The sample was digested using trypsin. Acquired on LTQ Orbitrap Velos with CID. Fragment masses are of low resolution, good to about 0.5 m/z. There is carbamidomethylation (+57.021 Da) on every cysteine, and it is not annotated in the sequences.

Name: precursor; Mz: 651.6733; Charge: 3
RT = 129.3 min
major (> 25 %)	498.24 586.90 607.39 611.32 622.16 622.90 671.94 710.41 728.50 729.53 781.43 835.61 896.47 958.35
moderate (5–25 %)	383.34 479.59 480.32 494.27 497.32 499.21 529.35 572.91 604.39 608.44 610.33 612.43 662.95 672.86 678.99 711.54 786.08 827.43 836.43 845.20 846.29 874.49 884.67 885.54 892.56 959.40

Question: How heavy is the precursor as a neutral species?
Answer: Mass (neutral) 1951.998 Da, computed as (m/z − 1.00728) × 3.

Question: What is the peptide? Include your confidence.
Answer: GHYTEGAELVDAVLDVVR(+10)
Confidence in the match: confident
Competing matches: none

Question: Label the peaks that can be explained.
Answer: y3 at 383.34, y4 at 498.24, y5 at 611.32, y6 at 710.41, y7 at 781.43, y8 at 896.47, b8 at 845.20, b9 at 958.35, b9++ at 479.59, b10++ at 529.35, b11++ at 586.90, b12++ at 622.16, b13++ at 671.94, b14++ at 728.50, b15++ at 786.08, b16++ at 835.61, b13-H2O++ at 662.95, y4 M+1 at 499.21, y5 M+1 at 612.43, y6 M+1 at 711.54, b9 M+1 at 959.40

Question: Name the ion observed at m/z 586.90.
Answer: The peak at m/z 586.90 is b11++: the first 11 residues (GHYTEGAELVD), charge 2+.

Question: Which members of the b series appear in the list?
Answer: b8, b9, b10, b11, b12, b13, b14, b15 and b16.

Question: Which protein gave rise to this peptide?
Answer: Tubulin beta-4A chain (TUBB4A, P04350), residues 104 to 121; number of other genes with the same peptide: 1.

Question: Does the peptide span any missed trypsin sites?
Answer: None.